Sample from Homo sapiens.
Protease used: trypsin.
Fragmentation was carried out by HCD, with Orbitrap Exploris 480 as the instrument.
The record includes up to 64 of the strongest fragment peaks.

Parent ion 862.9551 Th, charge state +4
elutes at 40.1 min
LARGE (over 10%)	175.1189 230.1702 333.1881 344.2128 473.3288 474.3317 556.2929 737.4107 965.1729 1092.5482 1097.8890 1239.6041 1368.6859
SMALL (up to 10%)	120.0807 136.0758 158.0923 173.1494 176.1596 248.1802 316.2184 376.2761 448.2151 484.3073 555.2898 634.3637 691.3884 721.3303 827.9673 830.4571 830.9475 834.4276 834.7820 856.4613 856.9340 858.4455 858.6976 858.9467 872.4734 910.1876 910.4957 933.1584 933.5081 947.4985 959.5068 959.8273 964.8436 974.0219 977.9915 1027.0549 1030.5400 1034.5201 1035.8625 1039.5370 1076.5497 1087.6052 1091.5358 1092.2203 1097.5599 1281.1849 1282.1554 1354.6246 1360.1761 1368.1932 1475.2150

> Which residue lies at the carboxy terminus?
Arginine (R)

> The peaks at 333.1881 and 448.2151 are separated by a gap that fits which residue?
Peak-to-peak difference 115.0270; matches aspartate (D), residue mass 115.0269.

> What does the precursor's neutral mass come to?
The calculation (m/z − 1.00728) × 4 returns 3447.791 Da.

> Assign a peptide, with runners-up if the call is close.
[+229.1629]-NPDPWAK[+229.1629]NLNEK[+229.1629]DYELLC[+57.0215]LDGTR
Probability correct: 0.99

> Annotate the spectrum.
136.0758 (Imm-Y) | 158.0923 (y_1-NH3) | 175.1189 (y_1) | 230.1702 (intact tag) | 316.2184 (a_1) | 333.1881 (y_3) | 344.2128 (b_1) | 448.2151 (y_4) | 556.2929 (b_3) | 634.3637 (b_7++) | 691.3884 (b_8++) | 721.3303 (y_6) | 737.4107 (b_13+++) | 834.7820 (b_15+++) | 858.4455 (precursor-H2O++++) | 858.6976 (precursor-NH3++++) | 858.9467 (precursor-NH3++++ isotope) | 872.4734 (b_16+++) | 947.4985 (y_8) | 965.1729 (y_20+++) | 977.9915 (y_14++) | 1034.5201 (y_15++) | 1035.8625 (y_22+++) | 1039.5370 (b_20+++) | 1076.5497 (y_9) | 1239.6041 (y_10) | 1354.6246 (y_11)

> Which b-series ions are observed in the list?
b1, b3, b7, b8, b13, b15, b16 and b20.